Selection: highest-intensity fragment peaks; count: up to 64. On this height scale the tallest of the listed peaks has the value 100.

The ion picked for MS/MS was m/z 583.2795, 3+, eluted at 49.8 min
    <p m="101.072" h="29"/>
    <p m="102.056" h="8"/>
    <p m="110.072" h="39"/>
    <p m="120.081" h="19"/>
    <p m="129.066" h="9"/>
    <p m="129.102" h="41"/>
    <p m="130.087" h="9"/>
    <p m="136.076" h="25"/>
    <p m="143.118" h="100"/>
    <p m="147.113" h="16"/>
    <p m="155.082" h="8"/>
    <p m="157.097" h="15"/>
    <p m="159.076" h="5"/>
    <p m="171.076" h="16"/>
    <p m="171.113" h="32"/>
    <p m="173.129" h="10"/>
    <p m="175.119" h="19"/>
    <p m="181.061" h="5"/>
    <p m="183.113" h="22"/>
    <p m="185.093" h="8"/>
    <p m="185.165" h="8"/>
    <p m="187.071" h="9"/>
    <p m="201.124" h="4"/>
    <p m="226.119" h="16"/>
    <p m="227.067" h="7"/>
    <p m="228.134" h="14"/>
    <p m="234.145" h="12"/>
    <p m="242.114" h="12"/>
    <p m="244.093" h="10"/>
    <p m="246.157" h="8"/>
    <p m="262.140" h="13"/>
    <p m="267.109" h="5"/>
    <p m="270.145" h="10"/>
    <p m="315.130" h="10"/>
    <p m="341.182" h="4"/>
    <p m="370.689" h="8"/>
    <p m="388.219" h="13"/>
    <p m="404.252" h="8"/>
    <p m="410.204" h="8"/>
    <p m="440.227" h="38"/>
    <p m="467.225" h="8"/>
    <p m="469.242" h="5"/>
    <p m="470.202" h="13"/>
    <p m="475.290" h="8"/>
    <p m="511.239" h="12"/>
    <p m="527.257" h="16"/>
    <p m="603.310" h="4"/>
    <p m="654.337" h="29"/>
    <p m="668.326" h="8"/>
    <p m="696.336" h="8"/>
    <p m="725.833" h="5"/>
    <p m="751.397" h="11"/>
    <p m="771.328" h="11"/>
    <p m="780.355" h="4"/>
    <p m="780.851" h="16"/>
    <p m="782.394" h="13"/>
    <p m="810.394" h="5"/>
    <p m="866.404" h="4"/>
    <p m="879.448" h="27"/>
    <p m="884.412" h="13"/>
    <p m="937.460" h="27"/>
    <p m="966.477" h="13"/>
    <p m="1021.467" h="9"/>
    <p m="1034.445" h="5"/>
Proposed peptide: AVQDALEHLEDHQDK (0.99)
PTMs: none | Chemical formula: C73H114N22O28 | Matched intensity: 42% | Backbone bonds with an ion: 7 of 14 | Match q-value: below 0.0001 | Measured neutral mass: 1746.817 Da | Residues the ladder does not order: A1-V2, Q3-E7, E10-D11, H12-Q13
Fragment assignments:
- immonium Q, 101.072
- immonium E, 102.056
- immonium H, 110.072
- y1-18, 129.102
- y1-17, 130.087
- a2, 143.118
- y1, 147.113
- b2, 171.113
- y2, 262.140
- internal QDA, 315.130
- b5-18, 467.225
- y8^2, 511.239
- y4, 527.257
- y6, 771.328
- y13-18^2, 780.355
- y13-17^2, 780.851
- y7-18, 866.404
- y7, 884.412
- y8, 1021.467

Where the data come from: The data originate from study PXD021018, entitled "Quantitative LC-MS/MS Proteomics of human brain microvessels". The material is from Homo sapiens. Label-free quantitative proteomics of microvessels isolated from human brain samples to measure drug-metabolizing enzymes, transporters and other proteins for use in physiologically based pharmacokinetic models. The samples are individual donor brains. Conditions of this sample: material: brain microvessels; extract: tryptic peptides (FASP). The peptides result from digestion with trypsin. Spectra were recorded on Q Exactive HF using HCD fragmentation.